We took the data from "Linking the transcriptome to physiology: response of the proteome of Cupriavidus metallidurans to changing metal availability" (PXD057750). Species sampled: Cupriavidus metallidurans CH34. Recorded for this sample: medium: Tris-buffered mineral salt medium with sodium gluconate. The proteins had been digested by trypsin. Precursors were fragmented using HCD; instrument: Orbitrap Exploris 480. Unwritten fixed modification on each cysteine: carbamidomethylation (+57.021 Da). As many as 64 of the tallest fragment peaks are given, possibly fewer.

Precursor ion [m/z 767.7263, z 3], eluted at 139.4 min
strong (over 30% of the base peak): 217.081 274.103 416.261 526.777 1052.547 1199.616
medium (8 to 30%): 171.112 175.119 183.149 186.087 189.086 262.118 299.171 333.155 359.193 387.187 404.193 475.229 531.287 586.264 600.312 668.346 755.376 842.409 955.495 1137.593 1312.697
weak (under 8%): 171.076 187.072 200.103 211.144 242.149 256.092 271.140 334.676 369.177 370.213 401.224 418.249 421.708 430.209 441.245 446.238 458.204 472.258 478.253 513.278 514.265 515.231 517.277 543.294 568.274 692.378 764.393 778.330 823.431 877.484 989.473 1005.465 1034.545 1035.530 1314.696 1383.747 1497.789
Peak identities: 171.112 internal-GL; 175.119 y1; 183.149 internal-PI-CO; 186.087 internal-NA; 187.072 internal-EG; 189.086 a2; 200.103 internal-QA; 211.144 internal-PI; 217.081 b2; 242.149 internal-LQ; 256.092 b3-H2O; 262.118 internal-FN; 271.140 internal-QAA; 274.103 b3; 299.171 internal-GLQ; 333.155 internal-AFN; 334.676 y6^2; 359.193 a4; 369.177 b4-H2O; 387.187 b4; 404.193 internal-AAFN; 416.261 y4; 421.708 y8^2; 446.238 internal-FNAI; 478.253 y9^2; 514.265 y5-NH3; 526.777 y10^2; 531.287 y5; 568.274 b6-H2O; 600.312 y11^2; 668.346 y6; 692.378 y13^2; 755.376 y7; 842.409 y8; 955.495 y9; 989.473 b10; 1034.545 y10-H2O; 1035.530 y10-NH3; 1052.547 y10; 1199.616 y11; 1312.697 y12; 1383.747 y13; 1497.789 y14
Candidate peptides: {"SEGLQAAFNAIFPISSHN(+0.98)GLAR": 0.99}
Mass error: +0.9 ppm; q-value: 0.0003; Protein match: DNA-directed RNA polymerase subunit beta (rpoB, Q1LI20); Residues: 50-71; Protein's organism: Cupriavidus metallidurans; Order not shown by the fragments: S1-E2, Q5-F8, G19-A21